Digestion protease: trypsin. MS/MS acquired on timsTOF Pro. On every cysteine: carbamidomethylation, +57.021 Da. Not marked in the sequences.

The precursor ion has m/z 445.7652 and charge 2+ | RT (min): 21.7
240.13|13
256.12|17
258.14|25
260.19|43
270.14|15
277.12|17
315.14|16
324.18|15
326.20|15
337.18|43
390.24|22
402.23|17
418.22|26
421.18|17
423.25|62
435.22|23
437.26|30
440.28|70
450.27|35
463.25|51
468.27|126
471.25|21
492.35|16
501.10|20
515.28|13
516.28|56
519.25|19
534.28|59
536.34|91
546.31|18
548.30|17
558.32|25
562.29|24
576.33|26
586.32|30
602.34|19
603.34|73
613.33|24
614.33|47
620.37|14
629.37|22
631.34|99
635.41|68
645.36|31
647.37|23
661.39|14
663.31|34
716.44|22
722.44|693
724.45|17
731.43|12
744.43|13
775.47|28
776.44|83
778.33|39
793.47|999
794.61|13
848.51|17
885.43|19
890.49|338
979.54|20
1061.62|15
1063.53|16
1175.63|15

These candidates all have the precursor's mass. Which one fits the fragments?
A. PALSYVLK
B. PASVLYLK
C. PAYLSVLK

Final answer: B, PASVLYLK. How many b and y ions match? 5 for A, 8 for B and 5 for C.

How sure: 0.99
Matched peaks:
y7 793.47
y6 722.44
b5 468.27
b6 631.34
y4 536.34
y7-NH3 776.44
a6 603.34
a5 440.28
y5 635.41
y3 423.25
SVLY internal 463.25
y2 260.19
b4-H2O 337.18
b5-H2O 450.27
prec-NH3++ 437.26
y7-H2O 775.47
b6-H2O 613.33
b3 256.12
b7 744.43